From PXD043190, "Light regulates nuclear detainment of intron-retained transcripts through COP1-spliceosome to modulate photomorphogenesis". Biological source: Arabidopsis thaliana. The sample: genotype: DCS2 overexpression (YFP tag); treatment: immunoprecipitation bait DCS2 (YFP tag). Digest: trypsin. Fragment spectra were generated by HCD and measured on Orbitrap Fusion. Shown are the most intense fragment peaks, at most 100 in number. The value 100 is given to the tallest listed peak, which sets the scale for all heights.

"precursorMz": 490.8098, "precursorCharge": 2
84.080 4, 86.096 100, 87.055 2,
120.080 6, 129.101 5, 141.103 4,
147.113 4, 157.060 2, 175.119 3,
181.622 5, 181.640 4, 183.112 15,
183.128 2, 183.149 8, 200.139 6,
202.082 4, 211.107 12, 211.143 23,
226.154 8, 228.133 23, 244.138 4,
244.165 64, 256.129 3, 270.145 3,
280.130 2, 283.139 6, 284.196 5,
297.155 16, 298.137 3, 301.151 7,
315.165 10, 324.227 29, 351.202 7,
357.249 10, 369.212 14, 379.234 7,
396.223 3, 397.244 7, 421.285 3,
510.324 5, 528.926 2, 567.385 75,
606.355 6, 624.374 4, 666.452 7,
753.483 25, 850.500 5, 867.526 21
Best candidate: INSVPLLPK [secure, 99%]
Modifications: none | Formula: C46H81N11O12 | Calculated mass: 979.6066 Da | Error: -1.6 ppm | Explained intensity: 85% | Bonds covered: 7 of 8 | Specificity: one end was not made by the enzyme | Order taken from the database: P5-L6
Labelled peaks: 84.080 imm K-NH3 | 86.096 imm L/I | 87.055 imm N | 129.101 y1-H2O | 147.113 y1 | 183.149 internal PL-CO | 200.139 a2 | 202.082 internal NS | 211.107 b2-NH3 | 211.143 internal PL | 226.154 y2-H2O | 228.133 b2 | 244.165 y2 | 283.139 internal NSV-H2O | 284.196 y5(2+) | 297.155 b3-H2O | 298.137 b3-NH3 | 301.151 internal NSV | 315.165 b3 | 324.227 internal PLL | 357.249 y3 | 396.223 b4-H2O | 397.244 internal SVPL | 567.385 y5 | 606.355 b6-H2O | 624.374 b6 | 666.452 y6 | 753.483 y7 | 850.500 y8-NH3 | 867.526 y8